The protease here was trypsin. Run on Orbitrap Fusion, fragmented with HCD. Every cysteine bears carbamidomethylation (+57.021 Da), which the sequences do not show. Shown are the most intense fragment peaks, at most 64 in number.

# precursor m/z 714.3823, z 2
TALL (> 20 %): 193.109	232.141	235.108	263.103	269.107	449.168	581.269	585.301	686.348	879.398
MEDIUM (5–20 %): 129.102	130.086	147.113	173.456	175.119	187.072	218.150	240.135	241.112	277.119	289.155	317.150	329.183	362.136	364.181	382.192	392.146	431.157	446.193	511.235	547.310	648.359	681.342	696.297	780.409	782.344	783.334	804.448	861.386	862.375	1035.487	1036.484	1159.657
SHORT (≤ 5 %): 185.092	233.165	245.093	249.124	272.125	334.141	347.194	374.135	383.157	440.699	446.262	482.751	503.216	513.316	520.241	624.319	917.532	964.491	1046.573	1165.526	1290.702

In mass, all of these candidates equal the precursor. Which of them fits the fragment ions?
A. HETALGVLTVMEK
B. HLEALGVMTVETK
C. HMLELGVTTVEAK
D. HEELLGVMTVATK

Result: C, HMLELGVTTVEAK. Tally of matched b and y ions: 2 for A, 2 for B, 17 for C and 2 for D.

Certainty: 0.99
Fragment ions: y(1)-H2O at 129.10 | y(1)-NH3 at 130.09 | y(1) at 147.11 | y(2) at 218.15 | a(2) at 241.11 | b(2) at 269.11 | y(3)-H2O at 329.18 | y(3) at 347.19 | b(3)-H2O at 364.18 | b(3) at 382.19 | y(4) at 446.26 | b(9)-H2O^2 at 482.75 | b(4) at 511.24 | y(5) at 547.31 | b(5) at 624.32 | y(6) at 648.36 | b(6) at 681.34 | b(7) at 780.41 | y(8) at 804.45 | y(9) at 917.53 | b(9)-H2O at 964.49 | y(10) at 1046.57 | y(11) at 1159.66 | y(12) at 1290.70